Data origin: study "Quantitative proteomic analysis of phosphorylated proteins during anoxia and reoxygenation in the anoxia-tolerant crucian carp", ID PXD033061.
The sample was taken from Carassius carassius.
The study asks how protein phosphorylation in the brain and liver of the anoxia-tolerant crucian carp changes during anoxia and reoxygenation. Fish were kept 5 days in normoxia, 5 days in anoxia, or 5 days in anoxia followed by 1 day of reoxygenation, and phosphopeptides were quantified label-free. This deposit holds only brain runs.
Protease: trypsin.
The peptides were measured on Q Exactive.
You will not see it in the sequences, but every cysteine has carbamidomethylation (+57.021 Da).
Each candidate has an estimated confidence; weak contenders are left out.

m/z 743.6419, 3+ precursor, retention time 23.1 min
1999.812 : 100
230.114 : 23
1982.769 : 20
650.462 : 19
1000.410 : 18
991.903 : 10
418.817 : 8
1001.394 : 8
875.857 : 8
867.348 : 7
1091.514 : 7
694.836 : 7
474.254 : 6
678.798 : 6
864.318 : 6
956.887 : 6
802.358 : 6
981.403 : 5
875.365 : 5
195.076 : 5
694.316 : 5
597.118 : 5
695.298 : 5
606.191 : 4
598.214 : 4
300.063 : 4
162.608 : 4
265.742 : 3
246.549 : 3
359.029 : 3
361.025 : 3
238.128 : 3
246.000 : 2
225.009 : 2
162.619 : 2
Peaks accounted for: y16+ at 1999.812 | b2+ at 230.114 | y16-NH3+ at 1982.769 | y16++ at 1000.410 | y16-NH3++ at 991.903 | y8+ at 1001.394 | b14-NH3++ at 875.857 | y11++ at 678.798 | y7+ at 864.318 | y15++ at 956.887 | y14++ at 875.365
Suggested sequence: TQSYYDDLKNHHENNSNQ with a sodium ion in place of a proton (+21.982 Da); the site is not settled (confidence 0.40); else something unlisted (confidence 0.60)